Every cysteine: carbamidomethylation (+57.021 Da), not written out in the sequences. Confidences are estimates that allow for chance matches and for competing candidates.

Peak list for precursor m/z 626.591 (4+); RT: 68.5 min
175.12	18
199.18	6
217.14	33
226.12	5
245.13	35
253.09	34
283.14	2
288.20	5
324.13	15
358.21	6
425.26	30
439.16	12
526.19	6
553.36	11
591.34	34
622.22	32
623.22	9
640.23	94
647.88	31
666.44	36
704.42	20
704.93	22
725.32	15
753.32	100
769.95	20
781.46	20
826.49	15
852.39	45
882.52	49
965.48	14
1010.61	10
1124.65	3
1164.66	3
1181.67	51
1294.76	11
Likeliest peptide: DHADSNIVIMLIGNKTDLKHLR
Assignment confidence: 99%
Chemical formula: C108H183N33O33S
Monoisotopic mass: 2502.3377 Da
Backbone bonds with an ion: 20 of 21
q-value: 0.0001
Precursor neutral mass: 2502.335 Da
Order not fixed by the main ion series: D1-H2
Annotated peaks: 175.12 y1; 217.14 IM-CO internal; 245.13 IM internal; 253.09 b2; 288.20 y2; 324.13 b3; 358.21 IML internal; 425.26 y3; 439.16 b4; 526.19 b5; 553.36 y4; 591.34 y10^2; 622.22 b6-H2O; 640.23 b6; 647.88 y11^2; 666.44 y5; 704.42 y12^2; 704.93 y12^2 iso1; 753.32 b7; 769.95 y13^2; 781.46 y6; 826.49 y14^2; 852.39 b8; 882.52 y7; 965.48 b9; 1010.61 y8; 1124.65 y9; 1164.66 y10-NH3; 1181.67 y10; 1294.76 y11

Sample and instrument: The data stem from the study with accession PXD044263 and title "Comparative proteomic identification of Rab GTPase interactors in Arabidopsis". The sample comes from Arabidopsis thaliana. The sample: strain: Col-0; material: roots; treatment: naphthyl acetic acid; dose: 5 µM; time: 3 days after treatment (17 days growth); medium: 0.3x Murashige and Skoog, 1% sucrose, liquid; extract: anti-GFP co-immunoprecipitation of crosslinked microsomes. Digest: trypsin. The instrument used was Q Exactive.